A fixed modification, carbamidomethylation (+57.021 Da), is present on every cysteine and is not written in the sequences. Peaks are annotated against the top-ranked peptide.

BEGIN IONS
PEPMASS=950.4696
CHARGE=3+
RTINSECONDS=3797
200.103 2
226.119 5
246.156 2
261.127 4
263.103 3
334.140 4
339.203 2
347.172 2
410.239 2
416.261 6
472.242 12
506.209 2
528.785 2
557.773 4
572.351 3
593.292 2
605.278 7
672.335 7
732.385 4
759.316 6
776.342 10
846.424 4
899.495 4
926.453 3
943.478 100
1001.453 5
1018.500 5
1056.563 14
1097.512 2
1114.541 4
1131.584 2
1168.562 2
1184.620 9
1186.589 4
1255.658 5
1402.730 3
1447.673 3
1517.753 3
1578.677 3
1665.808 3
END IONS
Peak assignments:
y9: 943.478
y10: 1056.563
y9^2: 472.242
b7: 776.342
y11: 1184.620
b5: 605.278
internal-PQLAFD: 672.335
b7-17: 759.316
y4: 416.261
y12: 1255.658
internal-PQ: 226.119
b9: 1001.453
b10: 1114.541
internal-AFD: 334.140
y8: 846.424
b2: 261.127
y7: 732.385
y6: 572.351
y9-17: 926.453
internal-FD: 263.103
y14: 1517.753
b13: 1447.673
y13: 1402.730
b10-17: 1097.512
internal-PQL: 339.203
internal-FAQ: 347.172
internal-AQ: 200.103
y2: 246.156
internal-PQLA: 410.239
y10^2: 528.785
b4: 506.209
Sequence: LM[Oxidation]MNVGNPQLAFDFAQIPNCGVGLAR
Chance of being right: 0.90
Runners-up: LMM[Oxidation]NVGNPQLAFDFAQIPNCGVGLAR, probability 0.05
PTMs: oxidation on M2
Intensity explained: 89%
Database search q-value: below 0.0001
Organism: Cupriavidus necator

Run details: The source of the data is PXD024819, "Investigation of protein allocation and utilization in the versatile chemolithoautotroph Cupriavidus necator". The sample under study is from Cupriavidus necator H16. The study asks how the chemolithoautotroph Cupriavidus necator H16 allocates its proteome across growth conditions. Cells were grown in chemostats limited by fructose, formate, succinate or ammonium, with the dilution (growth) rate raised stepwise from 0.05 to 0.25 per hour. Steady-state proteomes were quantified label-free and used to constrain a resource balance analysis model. Digestion enzyme: trypsin. Note that the data were acquired on Q Exactive HF with HCD fragmentation.